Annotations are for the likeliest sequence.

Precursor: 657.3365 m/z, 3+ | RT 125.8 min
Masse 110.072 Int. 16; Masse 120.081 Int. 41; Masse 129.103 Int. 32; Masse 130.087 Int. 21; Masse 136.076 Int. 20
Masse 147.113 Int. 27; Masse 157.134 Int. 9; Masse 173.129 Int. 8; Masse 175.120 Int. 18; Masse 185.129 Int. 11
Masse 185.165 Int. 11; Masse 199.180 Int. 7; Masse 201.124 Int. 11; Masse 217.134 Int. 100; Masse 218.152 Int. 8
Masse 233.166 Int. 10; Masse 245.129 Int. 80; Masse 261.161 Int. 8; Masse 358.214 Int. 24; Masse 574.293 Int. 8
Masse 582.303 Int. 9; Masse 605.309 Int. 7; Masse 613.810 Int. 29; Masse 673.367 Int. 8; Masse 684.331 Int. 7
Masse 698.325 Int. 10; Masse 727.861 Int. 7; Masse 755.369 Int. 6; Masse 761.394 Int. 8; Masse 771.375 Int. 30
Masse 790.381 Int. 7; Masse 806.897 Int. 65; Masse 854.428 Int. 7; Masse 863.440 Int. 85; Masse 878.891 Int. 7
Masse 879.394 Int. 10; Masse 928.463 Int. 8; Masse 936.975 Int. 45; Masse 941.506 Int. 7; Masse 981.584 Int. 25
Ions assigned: imm. H at 110.072 | imm. F at 120.081 | y1-H2O at 129.103 | y1-NH3 at 130.087 | y1 at 147.113 | internal-LA-CO at 157.134 | internal-LA at 185.129 | y2-NH3 at 201.124 | a2 at 217.134 | y2 at 218.152 | internal-FL-CO at 233.166 | b2 at 245.129 | internal-FL at 261.161 | b3 at 358.214 | y5 at 605.309 | y11^2 at 613.810 | y13^2 at 727.861 | y7 at 761.394 | y14^2 at 771.375 | y15^2 at 806.897 | y16-H2O^2 at 854.428 | y16^2 at 863.440 | y17-NH3^2 at 928.463 | y17^2 at 936.975
Suggested sequence: PFLASLDGHRDGVNC(cam)LAK
Probability correct: 0.99
Other contenders: none
PTMs: carbamidomethylation on C15
Matched intensity: 80%
Backbone bonds with an ion: 10 of 17
Source protein: DDB1- and CUL4-associated factor 13 (DCAF13, Q9NV06)
Position in protein: 57-74
Taxon: Homo sapiens
Precursor neutral mass: 1968.988 Da
Order not fixed by the main ion series: L6-D7, G8-D11, G12-V13, N14-L16

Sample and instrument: Sample from Homo sapiens. The peptides come from proteins digested with trypsin. MS2 fragmentation method: HCD.